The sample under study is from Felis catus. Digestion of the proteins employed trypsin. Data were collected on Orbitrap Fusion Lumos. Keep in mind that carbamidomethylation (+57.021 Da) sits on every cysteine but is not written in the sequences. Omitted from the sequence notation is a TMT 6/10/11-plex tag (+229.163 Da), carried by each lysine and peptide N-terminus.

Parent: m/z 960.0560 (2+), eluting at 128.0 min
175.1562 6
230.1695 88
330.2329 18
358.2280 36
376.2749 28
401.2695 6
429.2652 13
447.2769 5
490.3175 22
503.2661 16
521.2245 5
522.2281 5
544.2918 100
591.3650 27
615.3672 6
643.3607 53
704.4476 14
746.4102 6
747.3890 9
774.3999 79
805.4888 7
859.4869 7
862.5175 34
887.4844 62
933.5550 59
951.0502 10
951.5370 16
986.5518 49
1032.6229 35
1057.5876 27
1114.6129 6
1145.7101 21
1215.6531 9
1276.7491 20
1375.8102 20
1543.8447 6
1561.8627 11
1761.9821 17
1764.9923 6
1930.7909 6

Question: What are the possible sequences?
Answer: QADVMIVAGTLTNK
Match confidence: 99%

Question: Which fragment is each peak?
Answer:
mz,ion
230.1695,whole tag
330.2329,a1
358.2280,b1
376.2749,y1
401.2695,a2
429.2652,b2
490.3175,y2
544.2918,b3
591.3650,y3
615.3672,a4
643.3607,b4
704.4476,y4
746.4102,a5
774.3999,b5
805.4888,y5
859.4869,a6
862.5175,y6
887.4844,b6
933.5550,y7
951.0502,p-H2O++
951.5370,p-NH3++
986.5518,b7
1032.6229,y8
1057.5876,b8
1114.6129,b9
1145.7101,y9
1215.6531,b10
1276.7491,y10
1375.8102,y11
1543.8447,b13

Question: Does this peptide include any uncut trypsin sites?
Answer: None.

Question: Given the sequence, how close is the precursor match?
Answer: The calculated value is m/z 960.0554, and the resulting error is +0.6 ppm.

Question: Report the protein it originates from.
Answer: NADH dehydrogenase [ubiquinone] iron-sulfur protein 7, mitochondrial (NDUFS7, A0ABI8A0B3), residues 119 to 132.

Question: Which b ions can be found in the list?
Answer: b1, b2, b3, b4, b5, b6, b7, b8, b9, b10 and b13.